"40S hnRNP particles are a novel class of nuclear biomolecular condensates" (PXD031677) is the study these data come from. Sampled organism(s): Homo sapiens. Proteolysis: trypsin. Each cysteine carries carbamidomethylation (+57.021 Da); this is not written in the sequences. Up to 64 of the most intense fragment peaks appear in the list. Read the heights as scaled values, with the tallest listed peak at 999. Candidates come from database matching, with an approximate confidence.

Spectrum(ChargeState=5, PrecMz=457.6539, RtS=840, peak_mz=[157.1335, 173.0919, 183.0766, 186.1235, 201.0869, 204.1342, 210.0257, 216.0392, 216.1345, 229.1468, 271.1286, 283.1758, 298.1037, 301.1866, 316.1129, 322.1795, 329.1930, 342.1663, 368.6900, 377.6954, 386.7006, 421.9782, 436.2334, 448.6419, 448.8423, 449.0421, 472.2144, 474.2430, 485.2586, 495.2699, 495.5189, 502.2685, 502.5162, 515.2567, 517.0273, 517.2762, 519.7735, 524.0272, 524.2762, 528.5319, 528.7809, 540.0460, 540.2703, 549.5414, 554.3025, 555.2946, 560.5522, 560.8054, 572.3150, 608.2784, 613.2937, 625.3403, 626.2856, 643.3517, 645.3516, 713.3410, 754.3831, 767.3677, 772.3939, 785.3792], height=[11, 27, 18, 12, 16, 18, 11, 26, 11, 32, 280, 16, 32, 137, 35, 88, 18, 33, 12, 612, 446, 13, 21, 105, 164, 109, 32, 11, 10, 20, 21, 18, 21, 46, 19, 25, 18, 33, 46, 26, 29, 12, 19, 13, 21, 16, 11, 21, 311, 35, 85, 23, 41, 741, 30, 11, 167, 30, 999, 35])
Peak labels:
- b7, 772.3939
- y7-H2O^2, 377.6954
- y7^2, 386.7006
- y10^2, 572.3150
- b7-H2O, 754.3831
- y6^2, 329.1930
- int. SK, 216.1345
- y9-H2O^2, 485.2586
Best hit: LVTELESQLQRSKDTRGAPR (prob. 0.60)